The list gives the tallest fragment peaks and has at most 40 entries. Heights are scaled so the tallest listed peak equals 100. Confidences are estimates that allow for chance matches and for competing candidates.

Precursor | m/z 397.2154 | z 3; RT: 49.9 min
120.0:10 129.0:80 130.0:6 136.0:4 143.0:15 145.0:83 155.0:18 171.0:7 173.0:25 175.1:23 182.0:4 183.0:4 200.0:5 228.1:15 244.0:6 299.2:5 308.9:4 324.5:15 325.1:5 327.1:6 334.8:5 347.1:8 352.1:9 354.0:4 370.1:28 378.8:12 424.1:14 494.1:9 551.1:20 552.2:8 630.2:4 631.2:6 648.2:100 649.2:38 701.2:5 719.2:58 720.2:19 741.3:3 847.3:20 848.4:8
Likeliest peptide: TAAVKAPGFGDR
How sure: very high
Modified residues: none
Formula: C52H84N16O16
Precursor mass error: -0.6 ppm
Share of listed intensity explained: 69%
Backbone bonds with an ion: 9 of 11
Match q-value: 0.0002
Precursor neutral mass: 1188.624 Da
Peaks accounted for: y1 = 175.1, y3 = 347.1, y4 = 494.1, y5 = 551.1, y6 = 648.2, y6^2 = 324.5, y7 = 719.2, y8 = 847.3, y8^2 = 424.1, b2 = 173.0, b3 = 244.0, y6-H2O = 630.2, y6-NH3 = 631.2, b2-H2O = 155.0, a2 = 145.0, immonium F = 120.0, y5 iso1 = 552.2, y6 iso1 = 649.2, y7 iso1 = 720.2, y8 iso1 = 848.4

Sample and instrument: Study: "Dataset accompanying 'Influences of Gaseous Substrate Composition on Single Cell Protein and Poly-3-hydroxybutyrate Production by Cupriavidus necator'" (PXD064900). Species sampled: Cupriavidus necator H16. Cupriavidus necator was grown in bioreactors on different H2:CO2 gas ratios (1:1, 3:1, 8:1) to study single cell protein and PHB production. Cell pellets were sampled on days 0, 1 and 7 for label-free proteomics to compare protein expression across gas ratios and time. Sample conditions: strain: H16 (ATCC 17699); material: cell pellet; medium: defined minimal medium DSM 55 modified. Digested with trypsin. Mass spectrometer used: Orbitrap Fusion Lumos. Fragment masses are of low resolution, good to about 0.5 m/z.